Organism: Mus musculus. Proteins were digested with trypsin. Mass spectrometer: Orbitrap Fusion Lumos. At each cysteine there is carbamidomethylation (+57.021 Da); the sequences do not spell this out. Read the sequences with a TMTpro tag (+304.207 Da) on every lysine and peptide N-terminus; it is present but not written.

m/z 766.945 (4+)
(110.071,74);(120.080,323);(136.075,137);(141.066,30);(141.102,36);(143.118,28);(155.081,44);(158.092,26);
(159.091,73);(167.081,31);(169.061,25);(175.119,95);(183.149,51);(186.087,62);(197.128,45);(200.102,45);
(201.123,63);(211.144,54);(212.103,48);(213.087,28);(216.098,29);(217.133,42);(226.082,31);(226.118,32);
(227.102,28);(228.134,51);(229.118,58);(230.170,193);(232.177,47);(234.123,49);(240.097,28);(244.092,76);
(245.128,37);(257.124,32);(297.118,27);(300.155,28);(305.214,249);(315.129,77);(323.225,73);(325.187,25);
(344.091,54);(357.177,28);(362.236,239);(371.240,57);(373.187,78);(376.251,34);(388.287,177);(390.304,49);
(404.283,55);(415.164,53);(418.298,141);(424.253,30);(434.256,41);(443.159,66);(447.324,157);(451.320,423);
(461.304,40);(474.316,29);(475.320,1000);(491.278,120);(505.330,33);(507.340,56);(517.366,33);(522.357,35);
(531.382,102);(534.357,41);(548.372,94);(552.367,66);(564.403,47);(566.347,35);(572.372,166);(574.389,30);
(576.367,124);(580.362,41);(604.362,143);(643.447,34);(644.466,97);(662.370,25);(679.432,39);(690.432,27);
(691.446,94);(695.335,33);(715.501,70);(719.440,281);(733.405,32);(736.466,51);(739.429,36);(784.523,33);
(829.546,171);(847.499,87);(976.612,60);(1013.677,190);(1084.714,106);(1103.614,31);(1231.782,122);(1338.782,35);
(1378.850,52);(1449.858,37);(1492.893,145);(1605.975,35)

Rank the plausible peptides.
GLPFQANAQDIINFFAPLKPVR (0.99)

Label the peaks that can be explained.
b2+ at 475.320; immonium F at 120.080; b4+ at 719.440; whole tag at 305.214; b1+ at 362.236; y6+ at 1013.677; b3+ at 572.372; a2+ at 447.324; y10+ at 1492.893; y8+ at 1231.782; y7+ at 1084.714; y1+ at 175.119; a4+ at 691.446; b5+ at 847.499; internal PFQ at 373.187; internal AQD at 315.129; y3+ at 371.240; y6++ at 507.340; y9+ at 1378.850; y11+ at 1605.975; internal PLK at 643.447; internal ANA at 257.124; b8+ at 1103.614; internal QDI at 357.177; y1-NH3+ at 158.092
Probable co-eluting peptide: ILLANFLAQTEALM(ox)K (3+), giving y1+ at 451.320; b2+ at 531.382; b3+ at 644.466; b4+ at 715.501; b5+ at 829.546; b6+ at 976.612